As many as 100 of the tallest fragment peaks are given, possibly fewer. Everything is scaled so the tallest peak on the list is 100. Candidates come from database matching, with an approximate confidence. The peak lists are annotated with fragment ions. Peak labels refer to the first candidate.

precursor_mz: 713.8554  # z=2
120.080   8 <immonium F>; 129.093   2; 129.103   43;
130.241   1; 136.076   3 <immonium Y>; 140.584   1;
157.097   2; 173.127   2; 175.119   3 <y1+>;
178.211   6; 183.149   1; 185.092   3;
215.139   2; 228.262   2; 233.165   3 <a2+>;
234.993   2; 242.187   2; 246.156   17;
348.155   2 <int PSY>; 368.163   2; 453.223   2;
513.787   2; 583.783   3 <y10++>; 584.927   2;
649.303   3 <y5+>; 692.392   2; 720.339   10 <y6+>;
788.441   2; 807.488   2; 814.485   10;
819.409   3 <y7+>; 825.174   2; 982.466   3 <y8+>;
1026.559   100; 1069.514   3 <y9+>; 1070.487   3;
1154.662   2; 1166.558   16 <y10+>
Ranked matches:
1. FLPSYVAVDEMR	very strong
Mods: none
Chemical formula: C65H99N15O19S
Mass error: +0.0 ppm
Explained intensity: 22%
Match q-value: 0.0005
Source protein: N(4)-(beta-N-acetylglucosaminyl)-L-asparaginase (LOC113507282, A0A7E5WZS0)
Protein's organism: Trichoplusia ni
Neutral mass: 1425.696 Da
Order taken from the database: F1-L2, V8-M11

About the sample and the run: Species in the dataset: Spodoptera frugiperda and Trichoplusia ni. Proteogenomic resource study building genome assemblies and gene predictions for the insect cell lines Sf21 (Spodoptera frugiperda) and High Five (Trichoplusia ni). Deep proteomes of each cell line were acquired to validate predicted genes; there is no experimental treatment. Proteolytic enzyme: trypsin. Note that fragments of known charge are reported as if singly charged.